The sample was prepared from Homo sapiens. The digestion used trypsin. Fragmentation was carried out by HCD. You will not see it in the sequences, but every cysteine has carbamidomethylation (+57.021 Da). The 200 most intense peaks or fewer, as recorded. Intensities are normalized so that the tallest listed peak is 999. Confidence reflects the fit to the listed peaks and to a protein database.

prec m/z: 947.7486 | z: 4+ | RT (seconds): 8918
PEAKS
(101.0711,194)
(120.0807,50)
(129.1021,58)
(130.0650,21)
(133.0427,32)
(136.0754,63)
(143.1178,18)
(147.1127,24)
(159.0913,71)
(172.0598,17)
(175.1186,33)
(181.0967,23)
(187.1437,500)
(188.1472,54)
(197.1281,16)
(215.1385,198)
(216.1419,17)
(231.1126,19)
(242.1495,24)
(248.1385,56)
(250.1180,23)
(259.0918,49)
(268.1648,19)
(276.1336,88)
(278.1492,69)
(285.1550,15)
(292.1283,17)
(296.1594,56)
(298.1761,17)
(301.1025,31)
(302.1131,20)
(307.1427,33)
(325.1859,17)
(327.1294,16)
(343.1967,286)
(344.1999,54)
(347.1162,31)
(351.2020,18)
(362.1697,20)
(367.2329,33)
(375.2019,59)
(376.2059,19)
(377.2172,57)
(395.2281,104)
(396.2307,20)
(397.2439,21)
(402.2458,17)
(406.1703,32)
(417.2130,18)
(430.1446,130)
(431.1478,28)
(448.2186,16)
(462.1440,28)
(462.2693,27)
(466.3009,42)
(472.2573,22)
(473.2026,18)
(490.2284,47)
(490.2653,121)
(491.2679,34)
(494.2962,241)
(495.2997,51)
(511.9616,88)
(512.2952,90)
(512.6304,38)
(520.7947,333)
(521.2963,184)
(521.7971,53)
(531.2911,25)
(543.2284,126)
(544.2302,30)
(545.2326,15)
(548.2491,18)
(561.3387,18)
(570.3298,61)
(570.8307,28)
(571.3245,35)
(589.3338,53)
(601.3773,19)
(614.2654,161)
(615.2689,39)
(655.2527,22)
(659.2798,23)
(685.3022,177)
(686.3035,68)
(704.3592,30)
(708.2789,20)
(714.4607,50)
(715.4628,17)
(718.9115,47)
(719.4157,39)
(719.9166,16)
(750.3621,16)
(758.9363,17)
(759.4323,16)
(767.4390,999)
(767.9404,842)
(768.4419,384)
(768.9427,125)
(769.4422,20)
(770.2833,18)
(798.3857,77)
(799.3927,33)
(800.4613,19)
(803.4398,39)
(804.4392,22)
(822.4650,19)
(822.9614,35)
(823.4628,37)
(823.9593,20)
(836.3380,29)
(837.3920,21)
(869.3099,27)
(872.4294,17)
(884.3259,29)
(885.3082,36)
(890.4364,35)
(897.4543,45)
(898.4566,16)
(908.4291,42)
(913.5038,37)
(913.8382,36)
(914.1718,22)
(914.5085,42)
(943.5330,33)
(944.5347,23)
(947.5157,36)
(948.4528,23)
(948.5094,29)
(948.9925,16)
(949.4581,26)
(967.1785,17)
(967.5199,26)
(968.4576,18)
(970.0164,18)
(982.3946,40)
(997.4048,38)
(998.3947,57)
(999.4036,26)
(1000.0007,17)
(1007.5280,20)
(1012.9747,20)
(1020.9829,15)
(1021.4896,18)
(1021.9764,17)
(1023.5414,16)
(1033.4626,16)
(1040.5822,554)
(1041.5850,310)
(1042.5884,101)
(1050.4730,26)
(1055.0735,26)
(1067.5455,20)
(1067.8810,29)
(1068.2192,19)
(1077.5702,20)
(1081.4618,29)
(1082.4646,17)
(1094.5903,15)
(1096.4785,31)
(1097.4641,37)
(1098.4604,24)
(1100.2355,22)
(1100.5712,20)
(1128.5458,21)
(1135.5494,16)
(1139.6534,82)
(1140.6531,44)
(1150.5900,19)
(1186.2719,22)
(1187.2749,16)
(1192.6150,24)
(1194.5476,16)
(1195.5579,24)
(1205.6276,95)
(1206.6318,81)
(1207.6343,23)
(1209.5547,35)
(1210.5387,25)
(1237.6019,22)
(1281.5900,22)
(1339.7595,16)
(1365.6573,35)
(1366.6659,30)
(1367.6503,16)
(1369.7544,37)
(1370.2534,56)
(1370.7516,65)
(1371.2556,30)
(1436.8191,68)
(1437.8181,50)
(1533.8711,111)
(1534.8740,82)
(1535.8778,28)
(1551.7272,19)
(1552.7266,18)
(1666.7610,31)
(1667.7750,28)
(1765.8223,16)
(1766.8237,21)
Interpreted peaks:
- y1 +R, 175.12
- y3 +VQ, 402.25
- y5 +AK, 601.38
- y6 +L, 714.46
- y9 +GGD, 943.53
- y10 +P, 1040.58
- y10++, 520.79
- y11 +V, 1139.65
- y11++, 570.33
- y13 +TV, 1339.76
- y14 +P, 1436.82
- y14++, 718.91
- y15 +P, 1533.87
- y15++, 767.44
- y15+++, 511.96
- y18++ +NYQ, 970.02
- y20++ +GI, 1055.07
- y26++, 1369.75
- y26+++, 913.50
- y30+++, 1100.24
- b2 +TI, 215.14
- b3 +Q, 343.20
- b4 +F, 490.27
- b5 +V, 589.33
- b6 +D, 704.36
- b7 +W, 890.44
- b8 +C, 1050.47
- y16-H2O++, 822.47
- y16-NH3++, 822.96
- b2-H2O, 197.13
- b3-H2O, 325.19
- b4-H2O, 472.26
- b5-H2O, 571.32
- b7-H2O, 872.43
- a2, 187.14
- a4, 462.27
- a5, 561.34
- internal IQ, 242.15
- internal QF-CO, 248.14
- internal QF, 276.13
- internal PPT-H2O, 278.15
- internal GIN, 285.16
- internal YQ, 292.13
- internal PPT, 296.16
- internal PTV, 298.18
- internal DW, 302.11
- internal PGGD, 327.13
- internal WC, 347.12
- internal FVD, 362.17
- internal QFV, 375.20
- internal PPTV, 395.23
- internal PTVV, 397.24
- internal NYQ, 406.17
- internal GINY, 448.22
- internal DWC, 462.14
- internal QFVD, 490.23
- internal PPTVV, 494.30
- internal PTGFK, 531.29
- internal FVDW, 548.25
- imm. Q, 101.07
- imm. F, 120.08
- imm. C(cam), 133.04
- imm. Y, 136.08
- imm. W, 159.09
- a2 iso1, 188.15
- b2 iso1, 216.14
- b3 iso1, 344.20
- internal QFV iso1, 376.21
- internal PPTV iso1, 396.23
- b4 iso1, 491.27
- internal PPTVV iso1, 495.30
- y15+++ iso1, 512.30
- y15+++ iso2, 512.63
- y10++ iso1, 521.30
- y10++ iso2, 521.80
- y11++ iso1, 570.83
- y6 iso1, 715.46
- y14++ iso1, 719.42
- y14++ iso2, 719.92
- y15++ iso1, 767.94
- y15++ iso2, 768.44
- y15++ iso3, 768.94
- y16-NH3++ iso1, 823.46
- y16-NH3++ iso2, 823.96
- y26+++ iso1, 913.84
- y26+++ iso2, 914.17
- y26+++ iso3, 914.51
- y9 iso1, 944.53
- y10 iso1, 1041.59
- y10 iso2, 1042.59
- y30+++ iso1, 1100.57
- y11 iso1, 1140.65
- y26++ iso1, 1370.25
- y26++ iso2, 1370.75
- y26++ iso3, 1371.26
- y14 iso1, 1437.82
- y15 iso1, 1534.87
- y15 iso2, 1535.88
Suggested sequence: TIQFVDWCPTGFKVGINYQPPTVVPGGDLAKVQR
Est. probability: 90%
Modifications: only the fixed ones
Elemental formula: C174H267N45O48S
Precursor error: +2.6 ppm